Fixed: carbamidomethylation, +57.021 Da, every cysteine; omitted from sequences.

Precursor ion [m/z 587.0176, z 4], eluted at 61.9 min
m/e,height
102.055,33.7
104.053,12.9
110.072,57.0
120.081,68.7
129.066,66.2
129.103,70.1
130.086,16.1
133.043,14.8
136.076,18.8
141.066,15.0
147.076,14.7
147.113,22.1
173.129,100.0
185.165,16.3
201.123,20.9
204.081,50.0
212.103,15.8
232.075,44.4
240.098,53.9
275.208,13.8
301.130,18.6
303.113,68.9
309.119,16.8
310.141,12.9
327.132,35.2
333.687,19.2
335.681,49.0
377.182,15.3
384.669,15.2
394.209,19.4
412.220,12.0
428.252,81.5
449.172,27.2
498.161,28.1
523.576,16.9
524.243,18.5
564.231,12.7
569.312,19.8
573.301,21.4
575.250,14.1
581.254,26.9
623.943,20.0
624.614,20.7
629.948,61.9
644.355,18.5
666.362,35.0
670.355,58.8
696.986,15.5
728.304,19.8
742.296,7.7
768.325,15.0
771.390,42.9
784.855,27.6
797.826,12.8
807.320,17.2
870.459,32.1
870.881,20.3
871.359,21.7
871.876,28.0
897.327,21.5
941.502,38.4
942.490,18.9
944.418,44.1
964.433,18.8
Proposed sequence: EQSIFGDHRDEEEETHMKK
Assignment confidence: highly likely, 90%
Error: +1.0 ppm; Share of listed intensity explained: 30%; Protein: Drebrin (DBN1, Q16643); Neutral mass: 2344.041 Da
Fragment assignments: 147.113 y1 | 275.208 y2 | 644.355 y5 | 784.855 y12^2 | 523.576 y12^3 | 870.881 y14^2 | 944.418 y15^2 | 629.948 y15^3 | 129.103 y1-H2O | 130.086 y1-NH3 | 240.098 b2-H2O | 327.132 b3-H2O | 102.055 a1 | 104.053 M immonium | 110.072 H immonium | 120.081 F immonium

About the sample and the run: In terms of species, the sample is from Homo sapiens. Recorded for this sample: material: cultured cells; method: SILAC triplex (light, medium, heavy), Q Exactive HCD DDA; mixed cell types: embryonic stem cells, embryonic stem cell-derived MSC, bone marrow-derived MSC; extract: nuclear protein fraction; fraction: 2. The peptides come from proteins digested with trypsin. Fragmentation was carried out by HCD.